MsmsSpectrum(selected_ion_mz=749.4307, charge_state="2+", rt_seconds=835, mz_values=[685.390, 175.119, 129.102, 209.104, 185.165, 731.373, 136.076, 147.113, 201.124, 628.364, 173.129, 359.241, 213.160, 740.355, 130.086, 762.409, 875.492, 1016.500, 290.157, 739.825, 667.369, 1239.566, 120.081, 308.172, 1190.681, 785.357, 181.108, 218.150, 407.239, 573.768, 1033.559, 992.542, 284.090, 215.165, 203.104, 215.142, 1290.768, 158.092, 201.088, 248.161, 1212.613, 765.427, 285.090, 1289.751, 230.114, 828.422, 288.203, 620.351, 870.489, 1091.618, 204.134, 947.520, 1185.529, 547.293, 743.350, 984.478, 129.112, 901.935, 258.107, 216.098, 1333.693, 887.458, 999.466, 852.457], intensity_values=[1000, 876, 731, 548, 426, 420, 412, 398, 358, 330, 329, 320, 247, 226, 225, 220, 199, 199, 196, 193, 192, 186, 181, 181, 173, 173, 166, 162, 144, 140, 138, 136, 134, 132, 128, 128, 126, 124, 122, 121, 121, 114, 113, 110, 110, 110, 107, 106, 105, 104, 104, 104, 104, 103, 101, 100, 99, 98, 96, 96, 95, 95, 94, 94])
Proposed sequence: HAVVVNLHPDVVAK
Match probability: 0.99
Chemical formula: C68H112N20O18
Calculated mass: 1496.8463 Da
Precursor error: +0.3 ppm
Explained intensity: 34%
Bond coverage: 9 of 13
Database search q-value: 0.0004
Measured neutral mass: 1496.847 Da
Stretches of unproven order: H1-A2, P9-V12
Marked peaks: y1-H2O (129.10), y1-NH3 (130.09), y1 (147.11), a2 (181.11), y2-NH3 (201.12), b2 (209.10), y2 (218.15), b3-H2O (290.16), b3 (308.17), b4 (407.24), b6 (620.35), y6 (628.36), b13-H2O^2 (667.37), y7 (765.43), b8 (870.49), y9 (992.54), y10 (1091.62), y11 (1190.68), y12 (1289.75)

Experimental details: The digestion used trypsin. Acquisition: HCD on Q Exactive HF.